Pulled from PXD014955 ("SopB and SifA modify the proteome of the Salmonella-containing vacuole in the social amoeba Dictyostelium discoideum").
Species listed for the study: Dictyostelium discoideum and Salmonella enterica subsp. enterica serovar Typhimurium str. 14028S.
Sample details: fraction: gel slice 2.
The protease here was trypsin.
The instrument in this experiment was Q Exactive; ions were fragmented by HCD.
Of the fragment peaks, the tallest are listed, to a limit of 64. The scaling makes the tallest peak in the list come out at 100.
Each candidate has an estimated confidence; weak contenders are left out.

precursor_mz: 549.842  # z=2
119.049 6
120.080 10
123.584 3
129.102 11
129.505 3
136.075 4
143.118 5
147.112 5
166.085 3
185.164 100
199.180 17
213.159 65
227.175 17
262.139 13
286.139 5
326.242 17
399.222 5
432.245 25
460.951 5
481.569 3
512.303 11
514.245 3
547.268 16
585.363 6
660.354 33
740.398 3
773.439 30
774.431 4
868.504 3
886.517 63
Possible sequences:
#1 LVLLIDGLDK, probability 99%
Modifications: none; Formula: C51H91N11O15; Theoretical neutral mass: 1097.6696 Da; Explained intensity: 86%; Protein match: TPR repeat-containing protein DDB_G0287407 (DDB_G0287407, Q54KD0); Position in protein: 777-786; Taxon: Dictyostelium discoideum; Neutral mass: 1097.669 Da; Residues whose order the peaks leave open: L1-V2, G7-L8
Identified fragments:
129.102 → y1-H2O
147.112 → y1
185.164 → a2
199.180 → internal LL-CO
213.159 → b2
227.175 → internal LL
262.139 → y2
286.139 → internal IDG
326.242 → b3
399.222 → internal LIDG
432.245 → y4
547.268 → y5
660.354 → y6
773.439 → y7
868.504 → y8-H2O
886.517 → y8